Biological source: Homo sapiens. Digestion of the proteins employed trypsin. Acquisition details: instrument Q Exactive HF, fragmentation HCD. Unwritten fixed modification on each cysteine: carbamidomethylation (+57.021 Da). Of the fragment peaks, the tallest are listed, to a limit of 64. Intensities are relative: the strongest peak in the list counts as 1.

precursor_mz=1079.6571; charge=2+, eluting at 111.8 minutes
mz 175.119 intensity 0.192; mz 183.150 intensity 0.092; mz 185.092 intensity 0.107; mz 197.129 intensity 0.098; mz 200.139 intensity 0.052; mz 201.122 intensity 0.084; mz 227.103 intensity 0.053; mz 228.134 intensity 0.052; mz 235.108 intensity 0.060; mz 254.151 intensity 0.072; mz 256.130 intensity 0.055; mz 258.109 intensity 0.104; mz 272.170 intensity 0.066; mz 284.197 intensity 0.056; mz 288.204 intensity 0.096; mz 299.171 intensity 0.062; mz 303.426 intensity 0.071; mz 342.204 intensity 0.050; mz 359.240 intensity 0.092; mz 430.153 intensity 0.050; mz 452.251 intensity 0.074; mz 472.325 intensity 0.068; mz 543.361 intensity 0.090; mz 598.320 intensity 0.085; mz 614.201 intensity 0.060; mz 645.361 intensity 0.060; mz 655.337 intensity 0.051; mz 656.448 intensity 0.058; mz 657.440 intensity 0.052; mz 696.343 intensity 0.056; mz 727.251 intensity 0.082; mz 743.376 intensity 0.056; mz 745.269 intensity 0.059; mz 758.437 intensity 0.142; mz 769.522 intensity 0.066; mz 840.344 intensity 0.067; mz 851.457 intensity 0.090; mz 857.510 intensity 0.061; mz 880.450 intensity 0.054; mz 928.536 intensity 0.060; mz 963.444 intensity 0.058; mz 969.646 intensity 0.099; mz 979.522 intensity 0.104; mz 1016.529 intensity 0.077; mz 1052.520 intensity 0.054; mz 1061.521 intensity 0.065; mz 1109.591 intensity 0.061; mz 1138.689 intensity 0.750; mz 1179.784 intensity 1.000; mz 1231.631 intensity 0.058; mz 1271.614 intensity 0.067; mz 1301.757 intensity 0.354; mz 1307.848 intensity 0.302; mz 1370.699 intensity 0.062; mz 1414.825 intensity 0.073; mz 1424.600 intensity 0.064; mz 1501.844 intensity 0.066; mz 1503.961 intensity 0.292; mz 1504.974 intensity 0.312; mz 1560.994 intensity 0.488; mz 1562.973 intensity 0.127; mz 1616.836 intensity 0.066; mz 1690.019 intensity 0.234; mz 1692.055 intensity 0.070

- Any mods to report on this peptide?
  None.

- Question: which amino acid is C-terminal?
  That is arginine (R).

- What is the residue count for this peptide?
  A total of 21 residues.

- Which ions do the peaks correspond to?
  - 175.119: y1
- 288.204: y2
- 359.240: y3
- 472.325: y4
- 543.361: y5
- 656.448: y6
- 769.522: y7
- 969.646: y9
- 1179.784: y11
- 1307.848: y12
- 1503.961: y14
- 1560.994: y15
- 1690.019: y16
- 284.197: b3
- 598.320: b6
- 655.337: b7
- 851.457: b9
- 979.522: b10
- 452.251: b5-NH3
- 197.129: int(PV)
- 200.139: int(VQ-CO)
- 201.122: int(LS)
- 228.134: int(VQ)
- 254.151: int(GPV)
- 258.109: int(QE)
- 299.171: int(LGQ)
- 1504.974: y14 isotope

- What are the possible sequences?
  1. GLLGQEGPVQPLSLLLALALR, probability 0.99

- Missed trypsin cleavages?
  It has none.